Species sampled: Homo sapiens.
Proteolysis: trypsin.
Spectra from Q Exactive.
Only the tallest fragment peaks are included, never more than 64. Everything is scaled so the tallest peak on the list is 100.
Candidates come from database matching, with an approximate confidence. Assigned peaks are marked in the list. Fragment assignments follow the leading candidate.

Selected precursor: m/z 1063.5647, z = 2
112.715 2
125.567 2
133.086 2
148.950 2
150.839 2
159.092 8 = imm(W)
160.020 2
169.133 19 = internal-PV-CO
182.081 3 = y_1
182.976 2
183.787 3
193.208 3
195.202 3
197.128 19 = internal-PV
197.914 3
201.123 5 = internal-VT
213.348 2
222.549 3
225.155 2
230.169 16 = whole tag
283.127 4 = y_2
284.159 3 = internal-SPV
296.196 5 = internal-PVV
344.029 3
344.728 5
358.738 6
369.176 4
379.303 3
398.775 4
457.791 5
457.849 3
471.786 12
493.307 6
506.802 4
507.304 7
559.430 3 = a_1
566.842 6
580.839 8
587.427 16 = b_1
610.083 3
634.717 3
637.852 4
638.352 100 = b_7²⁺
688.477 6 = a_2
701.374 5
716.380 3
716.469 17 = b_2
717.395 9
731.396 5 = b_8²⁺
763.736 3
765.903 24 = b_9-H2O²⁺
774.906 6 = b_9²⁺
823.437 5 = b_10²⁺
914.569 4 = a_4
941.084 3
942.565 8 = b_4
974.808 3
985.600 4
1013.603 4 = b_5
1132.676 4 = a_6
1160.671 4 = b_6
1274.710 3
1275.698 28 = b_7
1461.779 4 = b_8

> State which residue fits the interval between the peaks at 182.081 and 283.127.
The two peaks differ by 101.046; this matches threonine (T), residue mass 101.048.

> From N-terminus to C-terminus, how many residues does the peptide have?
14 residues.

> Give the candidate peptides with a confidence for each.
* (tmt)-K(tmt)EPEAFDWSPVVTY (99%)

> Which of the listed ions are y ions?
y1 and y2.

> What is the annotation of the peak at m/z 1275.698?
What appears at m/z 1275.698 is b_7, namely the first 7 residues (KEPEAFD), charge 1+.